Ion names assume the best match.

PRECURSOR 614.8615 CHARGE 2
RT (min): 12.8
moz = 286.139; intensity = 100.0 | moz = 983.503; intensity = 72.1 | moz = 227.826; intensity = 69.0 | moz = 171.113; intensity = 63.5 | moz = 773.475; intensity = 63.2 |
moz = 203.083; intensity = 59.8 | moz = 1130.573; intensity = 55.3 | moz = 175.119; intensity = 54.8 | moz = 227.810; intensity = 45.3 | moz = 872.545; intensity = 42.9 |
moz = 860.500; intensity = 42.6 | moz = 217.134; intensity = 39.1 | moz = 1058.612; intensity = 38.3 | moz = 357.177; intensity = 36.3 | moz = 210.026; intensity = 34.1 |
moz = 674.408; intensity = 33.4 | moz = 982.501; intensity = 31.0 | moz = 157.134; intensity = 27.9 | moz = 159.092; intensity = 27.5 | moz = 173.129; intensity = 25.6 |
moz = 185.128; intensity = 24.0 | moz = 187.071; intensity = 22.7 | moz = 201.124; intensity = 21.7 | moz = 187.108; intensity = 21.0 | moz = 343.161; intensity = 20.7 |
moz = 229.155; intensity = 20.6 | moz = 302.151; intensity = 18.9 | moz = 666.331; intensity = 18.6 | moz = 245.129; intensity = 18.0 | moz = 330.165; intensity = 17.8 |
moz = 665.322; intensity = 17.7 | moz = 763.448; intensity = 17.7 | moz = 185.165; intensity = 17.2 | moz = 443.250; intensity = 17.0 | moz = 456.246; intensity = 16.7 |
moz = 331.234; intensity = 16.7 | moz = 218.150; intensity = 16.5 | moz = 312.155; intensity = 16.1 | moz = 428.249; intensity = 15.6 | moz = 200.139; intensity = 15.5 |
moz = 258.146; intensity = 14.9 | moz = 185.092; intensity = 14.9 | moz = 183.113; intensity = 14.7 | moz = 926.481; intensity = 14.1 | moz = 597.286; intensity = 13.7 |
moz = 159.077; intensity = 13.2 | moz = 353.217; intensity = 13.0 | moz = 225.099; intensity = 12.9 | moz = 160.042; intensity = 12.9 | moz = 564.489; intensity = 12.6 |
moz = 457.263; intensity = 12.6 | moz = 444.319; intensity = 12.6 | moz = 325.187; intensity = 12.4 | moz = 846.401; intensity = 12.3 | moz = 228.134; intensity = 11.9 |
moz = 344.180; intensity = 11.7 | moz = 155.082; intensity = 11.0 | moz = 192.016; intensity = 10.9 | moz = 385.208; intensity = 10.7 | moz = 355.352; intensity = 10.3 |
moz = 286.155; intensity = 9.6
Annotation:
218.150: y2 +AK
331.234: y3 +I
444.319: y4 +L
674.408: y6 +TE
773.475: y7 +V
872.545: y8 +V
1058.612: y10 +DA
171.113: b2 +GI
286.139: b3 +D
357.177: b4 +A
456.246: b5 +V
200.139: y2-H2O
201.124: y2-NH3
258.146: a3
428.249: a5
312.155: internal VTE-H2O
330.165: internal VTE
344.180: internal TEL
385.208: internal DAVV
443.250: internal VTEL
457.263: internal TELI
Shortlist:
- GIDAVVTELIAK (99%)
Calculated monoisotopic mass: 1227.7075 Da | Precursor mass error: +0.8 ppm | Bond coverage: 8 of 11

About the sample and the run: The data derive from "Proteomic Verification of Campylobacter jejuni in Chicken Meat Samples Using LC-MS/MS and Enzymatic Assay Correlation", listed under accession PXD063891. Conditions of this sample: material: bacterial colonies isolated from retail chicken meat; medium: selective agar, microaerobic, 37 °C; extract: whole-cell lysate, in-gel trypsin digest. Cleaved with trypsin. Analysis was carried out on Orbitrap Exploris 240.